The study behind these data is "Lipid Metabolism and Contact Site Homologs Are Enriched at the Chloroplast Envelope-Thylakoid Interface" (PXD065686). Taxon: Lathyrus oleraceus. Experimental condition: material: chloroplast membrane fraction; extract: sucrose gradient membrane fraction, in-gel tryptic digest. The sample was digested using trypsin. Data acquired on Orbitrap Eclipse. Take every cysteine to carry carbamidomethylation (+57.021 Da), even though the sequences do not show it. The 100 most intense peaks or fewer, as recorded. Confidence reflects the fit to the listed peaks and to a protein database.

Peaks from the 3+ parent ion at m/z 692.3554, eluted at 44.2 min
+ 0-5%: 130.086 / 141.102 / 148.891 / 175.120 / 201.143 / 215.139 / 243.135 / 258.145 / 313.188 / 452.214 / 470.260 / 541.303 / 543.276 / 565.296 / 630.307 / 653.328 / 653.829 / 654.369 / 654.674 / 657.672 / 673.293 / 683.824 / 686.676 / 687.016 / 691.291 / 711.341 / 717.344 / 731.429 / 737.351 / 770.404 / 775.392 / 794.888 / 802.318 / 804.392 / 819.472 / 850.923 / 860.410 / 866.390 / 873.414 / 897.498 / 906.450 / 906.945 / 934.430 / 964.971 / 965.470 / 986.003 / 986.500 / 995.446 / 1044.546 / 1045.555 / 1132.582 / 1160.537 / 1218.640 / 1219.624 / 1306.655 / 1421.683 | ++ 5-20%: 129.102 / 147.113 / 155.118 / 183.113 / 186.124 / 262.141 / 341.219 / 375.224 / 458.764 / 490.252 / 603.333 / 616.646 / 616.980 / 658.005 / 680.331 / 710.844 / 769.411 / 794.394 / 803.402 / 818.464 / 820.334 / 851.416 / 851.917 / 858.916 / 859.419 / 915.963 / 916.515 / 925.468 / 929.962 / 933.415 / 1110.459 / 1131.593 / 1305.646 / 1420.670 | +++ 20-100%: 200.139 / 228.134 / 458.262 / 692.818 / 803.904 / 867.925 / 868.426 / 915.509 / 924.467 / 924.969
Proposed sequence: NILEGKDSSSEPSKLDLDK (0.99)
Monoisotopic mass: 2074.0430 Da; Intensity explained: 74%; Backbone bonds with an ion: 16 of 18
Fragment annotation: y1-H2O 129.102, y1-NH3 130.086, y1 147.113, int GK 186.124, a2 200.139, a2 13C 201.143, int LE-CO 215.139, b2 228.134, int LE 243.135, y2 262.141, int PSK 313.188, b3 341.219, y3 375.224, y8++ 458.262, y8++ 13C 458.764, b4 470.260, y4 490.252, y5 603.333, y17+++ 616.646, y17+++ 13C 616.980, y12++ 653.328, y12++ 13C 653.829, precursor-NH3+++ 686.676, precursor-NH3+++ 13C 687.016, y13++ 710.844, y13++ 13C 711.341, y6 731.429, b7 770.404, y15-H2O++ 794.394, y15++ 803.402, y15++ 13C 803.904, y7 818.464, y7 13C 819.472, b16++ 850.923, y16-H2O++ 858.916, y16-NH3++ 859.419, y16++ 867.925, y16++ 13C 868.426, y8-H2O 897.498, y8 915.509, y17-NH3++ 915.963, y8 13C 916.515, y17++ 924.467, y17++ 13C 924.969, y17++ 13C2 925.468, b18++ 964.971, b18++ 13C 965.470, y9 1044.546, y9 13C 1045.555, y10 1131.593, b11 1160.537, y11 1218.640, y12 1305.646, y12 13C 1306.655, y13 1420.670, y13 13C 1421.683